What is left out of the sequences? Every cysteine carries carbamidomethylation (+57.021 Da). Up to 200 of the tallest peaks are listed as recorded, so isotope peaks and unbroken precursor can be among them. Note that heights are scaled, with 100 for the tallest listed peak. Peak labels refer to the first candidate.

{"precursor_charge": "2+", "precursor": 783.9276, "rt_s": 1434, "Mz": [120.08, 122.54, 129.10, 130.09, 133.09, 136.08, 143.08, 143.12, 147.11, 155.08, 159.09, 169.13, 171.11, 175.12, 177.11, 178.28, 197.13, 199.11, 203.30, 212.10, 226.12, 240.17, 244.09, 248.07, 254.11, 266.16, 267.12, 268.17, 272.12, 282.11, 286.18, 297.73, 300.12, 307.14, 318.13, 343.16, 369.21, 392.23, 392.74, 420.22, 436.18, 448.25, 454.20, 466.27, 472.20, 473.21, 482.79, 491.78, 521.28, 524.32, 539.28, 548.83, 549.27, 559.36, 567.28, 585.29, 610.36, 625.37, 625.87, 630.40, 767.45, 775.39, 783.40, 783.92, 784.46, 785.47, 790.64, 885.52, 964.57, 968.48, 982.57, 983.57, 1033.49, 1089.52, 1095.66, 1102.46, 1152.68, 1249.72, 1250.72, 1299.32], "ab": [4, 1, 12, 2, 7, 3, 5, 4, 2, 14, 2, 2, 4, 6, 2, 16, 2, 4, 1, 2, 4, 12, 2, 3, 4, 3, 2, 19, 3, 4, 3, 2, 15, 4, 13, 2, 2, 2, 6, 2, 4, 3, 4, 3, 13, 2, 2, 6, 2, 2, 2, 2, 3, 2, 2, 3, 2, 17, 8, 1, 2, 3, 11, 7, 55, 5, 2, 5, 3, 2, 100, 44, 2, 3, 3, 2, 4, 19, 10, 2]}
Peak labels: y1 (175.12); y5 (559.36); y6 (630.40); y8^2+ (392.74); y9 (885.52); y10 (982.57); y10^2+ (491.78); y11 (1095.66); y12 (1152.68); y13 (1249.72); y13^2+ (625.37); b3 (318.13); b5 (472.20); b6 (585.29); y8-17 (767.45); y10-18^2+ (482.79); b3-18 (300.12); b5-18 (454.20); b6-18 (567.28); parent^2+ (783.92); internal GL-28 (143.12); internal PG (155.08); internal GL (171.11); internal TP (199.11); internal PGA (226.12); internal PGL (268.17); internal STPG (343.16); internal TPGL (369.21); internal PGLPT (466.27); y13^2+ isotope (625.87); y10 isotope (983.57); y13 isotope (1250.72)
Rank 1: [+42.0106]-SSTPGLPTPGASLALR - 99%
Monoisotopic mass: 1565.8413 Da | Cleavages seen: 9 of 15 | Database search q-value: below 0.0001 | Species: Mus musculus | Observed mass: 1565.841 Da | Residues whose order the peaks leave open: S1-T3, P9-G10, S12-L15

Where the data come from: The specimen is from Mus musculus. The sample: material: chromatoid body from testis; genotype: control (Smg6 floxed, Ngn3-Cre negative); extract: DDX4 immunoprecipitation (chromatoid body isolation). Enzyme: trypsin. The instrument was LTQ Orbitrap Elite, and the fragmentation method was HCD.